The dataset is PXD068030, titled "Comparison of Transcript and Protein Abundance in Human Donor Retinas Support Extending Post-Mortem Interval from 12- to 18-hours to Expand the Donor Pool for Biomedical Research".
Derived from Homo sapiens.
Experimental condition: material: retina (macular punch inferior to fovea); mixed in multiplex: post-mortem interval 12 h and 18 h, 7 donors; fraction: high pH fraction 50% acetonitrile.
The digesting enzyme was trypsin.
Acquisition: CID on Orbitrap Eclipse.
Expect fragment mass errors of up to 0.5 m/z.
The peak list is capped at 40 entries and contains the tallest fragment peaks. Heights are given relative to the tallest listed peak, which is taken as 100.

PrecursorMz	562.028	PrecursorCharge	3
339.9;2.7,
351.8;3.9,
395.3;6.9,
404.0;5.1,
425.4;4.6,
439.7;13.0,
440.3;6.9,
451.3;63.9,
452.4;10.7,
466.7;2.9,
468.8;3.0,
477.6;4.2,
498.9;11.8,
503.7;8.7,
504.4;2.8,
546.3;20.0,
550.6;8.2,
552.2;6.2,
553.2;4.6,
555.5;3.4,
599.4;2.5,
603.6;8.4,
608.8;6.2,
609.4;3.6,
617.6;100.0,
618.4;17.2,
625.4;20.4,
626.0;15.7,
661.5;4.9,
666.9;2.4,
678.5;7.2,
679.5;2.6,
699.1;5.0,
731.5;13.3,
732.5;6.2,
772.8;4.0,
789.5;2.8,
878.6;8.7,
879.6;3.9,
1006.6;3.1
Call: (tmtpro)-VLTLFQNIK(tmtpro) (99%)
Modified residues: a TMTpro tag on the N-terminus and a TMTpro tag on K9
Monoisotopic mass: 1683.0580 Da
Matched intensity: 65%
Cleavages seen: 4 of 8
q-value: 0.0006
Protein: Armadillo repeat-containing protein 10 (ARMC10, Q8N2F6)
Protein positions: 280-288
Observed mass: 1683.062 Da
Annotated peaks:
| m/z | ion |
|---|---|
| 339.9 | y3^2+ |
| 404.0 | y4^2+ |
| 439.7 | b5^2+ |
| 451.3 | y1 |
| 452.4 | y1 isotope |
| 477.6 | y5^2+ |
| 503.7 | b6^2+ |
| 546.3 | y2-18 |
| 617.6 | b8^2+ |
| 661.5 | y3-17 |
| 678.5 | y3 |
| 679.5 | y3 isotope |
| 731.5 | b4 |
| 732.5 | b4 isotope |
| 789.5 | y4-17 |
| 878.6 | b5 |
| 879.6 | b5 isotope |
| 1006.6 | b6 |